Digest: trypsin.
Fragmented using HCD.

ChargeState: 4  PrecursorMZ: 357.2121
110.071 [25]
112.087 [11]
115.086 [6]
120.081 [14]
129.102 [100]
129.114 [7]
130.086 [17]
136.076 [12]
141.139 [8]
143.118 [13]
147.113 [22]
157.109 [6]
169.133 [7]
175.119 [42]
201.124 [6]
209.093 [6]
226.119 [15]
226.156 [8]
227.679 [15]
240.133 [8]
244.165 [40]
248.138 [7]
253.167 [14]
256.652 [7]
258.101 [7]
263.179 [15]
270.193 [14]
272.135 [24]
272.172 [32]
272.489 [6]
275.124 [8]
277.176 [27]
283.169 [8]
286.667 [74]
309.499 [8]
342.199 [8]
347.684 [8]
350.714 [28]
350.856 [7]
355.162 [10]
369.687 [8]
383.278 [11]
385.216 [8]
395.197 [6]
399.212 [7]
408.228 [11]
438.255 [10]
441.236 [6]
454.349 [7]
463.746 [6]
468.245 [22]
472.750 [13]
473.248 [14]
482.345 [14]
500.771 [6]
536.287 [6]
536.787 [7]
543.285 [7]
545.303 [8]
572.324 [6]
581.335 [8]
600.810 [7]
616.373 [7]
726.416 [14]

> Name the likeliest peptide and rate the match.
IRLVEDKPGSRR
Match confidence: 99%

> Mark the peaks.
y_5^2 286.667, y_1 175.119, y_6^2 350.714, y_8^2 iso1 473.248, b_4 482.345, b_6 726.416, b_2-NH3 253.167, b_2 270.193, y_8^2 472.750, b_3 383.278, Imm-R-NH3 112.087, y_7^2 408.228, y_11^3 438.255, y_6-NH3^2 342.199, a_4 454.349, Imm-R 129.114, y_7^3 272.489, y_1-H2O 157.109, y_8-H2O^2 463.746, y_5 572.324

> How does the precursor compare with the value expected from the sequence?
The deviation from the calculated m/z of 357.2126 is -1.3 ppm.

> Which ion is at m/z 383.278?
m/z 383.278 is assigned as b_3, that is, the first 3 residues (IRL), charge 1+.

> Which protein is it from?
Serine/arginine-rich splicing factor 4 (SRSF4, Q08170, Homo sapiens), residues 170 to 181; number of other genes with the same peptide: 1.